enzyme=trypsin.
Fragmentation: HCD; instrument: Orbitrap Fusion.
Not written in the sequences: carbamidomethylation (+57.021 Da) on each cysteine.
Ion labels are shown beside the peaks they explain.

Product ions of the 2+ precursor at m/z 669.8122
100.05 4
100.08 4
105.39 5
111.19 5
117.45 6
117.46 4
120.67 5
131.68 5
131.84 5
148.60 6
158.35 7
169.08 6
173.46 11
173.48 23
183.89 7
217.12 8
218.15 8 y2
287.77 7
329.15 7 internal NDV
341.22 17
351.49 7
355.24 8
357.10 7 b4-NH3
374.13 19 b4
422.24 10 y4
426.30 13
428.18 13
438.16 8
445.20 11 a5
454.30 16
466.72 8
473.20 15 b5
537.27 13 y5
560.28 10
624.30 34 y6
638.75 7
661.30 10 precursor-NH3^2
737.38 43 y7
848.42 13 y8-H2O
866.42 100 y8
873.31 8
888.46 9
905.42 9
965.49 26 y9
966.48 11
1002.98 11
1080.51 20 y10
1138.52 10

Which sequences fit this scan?
GSNDVEISDGFAK (0.99)

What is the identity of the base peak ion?
mz=866.42; ion=y8; description=the last 8 residues (EISDGFAK), charge 1+

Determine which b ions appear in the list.
b4 and b5.

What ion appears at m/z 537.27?
m/z 537.27 corresponds to y5, i.e. the last 5 residues (DGFAK), charge 1+.

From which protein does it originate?
Pre-mRNA-processing protein 45 (prp45, B6K4X3), residues 276 to 288.